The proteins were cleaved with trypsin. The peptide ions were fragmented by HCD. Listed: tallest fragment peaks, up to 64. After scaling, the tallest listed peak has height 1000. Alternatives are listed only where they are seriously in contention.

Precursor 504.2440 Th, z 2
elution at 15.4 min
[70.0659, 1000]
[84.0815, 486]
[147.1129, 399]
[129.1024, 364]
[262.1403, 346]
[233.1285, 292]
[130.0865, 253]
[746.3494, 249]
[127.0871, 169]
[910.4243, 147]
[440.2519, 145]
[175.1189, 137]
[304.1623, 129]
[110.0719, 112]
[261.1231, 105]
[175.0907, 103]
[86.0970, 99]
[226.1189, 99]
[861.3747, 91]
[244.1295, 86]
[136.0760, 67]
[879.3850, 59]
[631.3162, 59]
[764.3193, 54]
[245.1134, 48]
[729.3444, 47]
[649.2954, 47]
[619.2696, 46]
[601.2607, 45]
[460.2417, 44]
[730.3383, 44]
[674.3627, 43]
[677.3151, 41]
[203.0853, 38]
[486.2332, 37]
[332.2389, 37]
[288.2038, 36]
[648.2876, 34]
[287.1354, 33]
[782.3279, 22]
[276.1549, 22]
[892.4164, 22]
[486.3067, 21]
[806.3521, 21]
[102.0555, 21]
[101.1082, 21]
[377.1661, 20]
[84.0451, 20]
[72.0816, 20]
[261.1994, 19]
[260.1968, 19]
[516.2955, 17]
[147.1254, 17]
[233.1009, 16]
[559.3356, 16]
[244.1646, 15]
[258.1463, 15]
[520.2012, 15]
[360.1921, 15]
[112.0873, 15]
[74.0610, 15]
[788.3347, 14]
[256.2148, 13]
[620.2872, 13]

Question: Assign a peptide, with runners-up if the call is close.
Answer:
  PYVRDDDK (prob. 99%)

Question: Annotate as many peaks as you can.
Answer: y1 (147.11) | y2 (262.14) | y3 (377.17) | y5 (648.29) | y7 (910.42) | b2 (261.12) | b3 (360.19) | b4 (516.30) | b5 (631.32) | b6 (746.35) | b7 (861.37) | y1-H2O (129.10) | y1-NH3 (130.09) | y2-H2O (244.13) | y2-NH3 (245.11) | y6-H2O (729.34) | y6-NH3 (730.34) | y7-H2O (892.42) | a2 (233.13) | int. VRDD (486.23) | imm(P) (70.07) | imm(V) (72.08) | imm(K-NH3) (84.08) | imm(K) (101.11) | imm(R-NH3) (112.09) | imm(Y) (136.08)

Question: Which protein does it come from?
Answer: Protein PRRC2C (PRRC2C, Q9Y520), residues 1321 to 1328.

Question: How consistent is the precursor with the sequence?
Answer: Theory gives m/z 504.2433; the error is then +1.5 ppm.

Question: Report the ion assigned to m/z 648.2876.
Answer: Ion y5 is the peak at m/z 648.2876: the last 5 residues (RDDDK), charge 1+.

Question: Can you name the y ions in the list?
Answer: y1, y2, y3, y5 and y7.